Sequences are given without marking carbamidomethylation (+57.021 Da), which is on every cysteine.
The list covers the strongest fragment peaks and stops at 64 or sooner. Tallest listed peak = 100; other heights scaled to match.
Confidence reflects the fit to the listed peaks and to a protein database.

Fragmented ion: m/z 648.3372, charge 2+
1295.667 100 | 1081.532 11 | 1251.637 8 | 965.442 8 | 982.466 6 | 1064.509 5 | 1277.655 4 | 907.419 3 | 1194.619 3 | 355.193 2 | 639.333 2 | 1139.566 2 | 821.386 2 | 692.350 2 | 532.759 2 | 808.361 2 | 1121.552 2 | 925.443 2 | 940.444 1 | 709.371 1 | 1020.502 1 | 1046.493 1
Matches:
#1 TLVGSEYNTRR [fairly high]
#2 TLVGSEYNRTR [very low]
Monoisotopic mass: 1294.6630 Da; Share of listed intensity explained: 82%; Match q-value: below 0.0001; Source protein: Galactokinase (galK, P0A6T4); Protein positions: 217-227; Stretches of unproven order: S5-E6, Y7-R10
Assigned peaks (top candidate): 709.371 y5, 355.193 y5^2, 925.443 y7, 982.466 y8, 1081.532 y9, 1194.619 y10, 1121.552 b10, 692.350 y5-17, 821.386 y6-17, 1064.509 y9-17, 532.759 y9-17^2, 639.333 p-18^2, 1295.667 p

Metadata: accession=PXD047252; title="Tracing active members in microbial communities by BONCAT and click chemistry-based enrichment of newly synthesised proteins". Species in the dataset: Saccharomyces cerevisiae and Escherichia coli str. K-12 substr. W3110. Sample conditions: extract: newly synthesised protein eluate (amino acid-blocked streptavidin beads). The enzyme used for digestion was trypsin. Source instrument: Bruker Daltonics timsTOF series.